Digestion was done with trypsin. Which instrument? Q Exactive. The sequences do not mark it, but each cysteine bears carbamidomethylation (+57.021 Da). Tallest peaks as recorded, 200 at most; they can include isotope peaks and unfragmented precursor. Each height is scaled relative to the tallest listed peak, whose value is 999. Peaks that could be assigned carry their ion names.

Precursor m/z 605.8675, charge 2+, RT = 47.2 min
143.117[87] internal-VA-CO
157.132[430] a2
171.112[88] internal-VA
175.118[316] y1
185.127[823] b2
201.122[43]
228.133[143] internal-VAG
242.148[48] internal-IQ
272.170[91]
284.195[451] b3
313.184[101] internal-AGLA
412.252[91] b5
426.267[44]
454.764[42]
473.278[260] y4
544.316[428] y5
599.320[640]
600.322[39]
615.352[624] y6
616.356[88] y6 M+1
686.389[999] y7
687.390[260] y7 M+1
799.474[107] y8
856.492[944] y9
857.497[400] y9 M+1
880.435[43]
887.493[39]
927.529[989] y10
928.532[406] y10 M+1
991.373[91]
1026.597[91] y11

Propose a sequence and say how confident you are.
ALVAGLAAAGIQR - very high, 99%

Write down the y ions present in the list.
y1, y4, y5, y6, y7, y8, y9, y10 and y11.

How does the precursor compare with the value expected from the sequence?
With a calculated m/z of 605.8670, the error comes to +0.9 ppm.